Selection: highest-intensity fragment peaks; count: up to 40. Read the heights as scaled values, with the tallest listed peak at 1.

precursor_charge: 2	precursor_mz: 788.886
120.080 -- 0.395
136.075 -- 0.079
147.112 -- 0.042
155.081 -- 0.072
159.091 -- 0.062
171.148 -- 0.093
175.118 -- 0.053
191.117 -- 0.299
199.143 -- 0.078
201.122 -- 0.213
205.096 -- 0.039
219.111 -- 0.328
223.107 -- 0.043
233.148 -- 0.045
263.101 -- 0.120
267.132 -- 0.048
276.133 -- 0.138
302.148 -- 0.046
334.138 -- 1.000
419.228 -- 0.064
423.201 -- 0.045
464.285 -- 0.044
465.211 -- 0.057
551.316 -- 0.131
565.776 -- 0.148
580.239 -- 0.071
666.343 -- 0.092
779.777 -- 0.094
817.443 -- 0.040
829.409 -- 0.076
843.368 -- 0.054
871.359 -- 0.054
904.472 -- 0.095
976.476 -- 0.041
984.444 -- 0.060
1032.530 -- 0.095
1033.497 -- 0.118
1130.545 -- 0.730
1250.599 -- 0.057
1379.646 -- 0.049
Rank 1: AFDIPGFYDSGFLK
Confidence: 0.99
Monoisotopic mass: 1575.7609 Da
Bonds covered: 10 of 13
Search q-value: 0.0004
Protein: Ribosyldihydronicotinamide dehydrogenase [quinone] (Nqo2, Q9JI75)
Position in protein: 126-139
Measured neutral mass: 1575.757 Da
Termini: one end was not made by the enzyme
Order taken from the database: A1-F2, G11-L13
Peak identities: 120.080 immonium F, 136.075 immonium Y, 147.112 y1, 155.081 PG internal, 191.117 a2, 205.096 GF internal, 219.111 b2, 263.101 FD internal, 302.148 PGF internal, 334.138 b3, 464.285 y4, 465.211 PGFY internal, 551.316 y5, 565.776 y10++, 580.239 PGFYD internal, 666.343 y6, 829.409 y7, 976.476 y8, 1033.497 y9, 1130.545 y10

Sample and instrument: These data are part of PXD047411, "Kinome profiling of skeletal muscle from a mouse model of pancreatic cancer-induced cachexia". Organism: Mus musculus. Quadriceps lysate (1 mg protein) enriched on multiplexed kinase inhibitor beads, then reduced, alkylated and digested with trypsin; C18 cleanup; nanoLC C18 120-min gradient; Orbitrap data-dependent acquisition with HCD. Conditions of this sample: strain: C57BL/6J; material: quadriceps muscle; extract: multiplexed kinase inhibitor bead enrichment. The proteins underwent trypsin digestion. MS instrument: Q Exactive HF | fragmentation: HCD.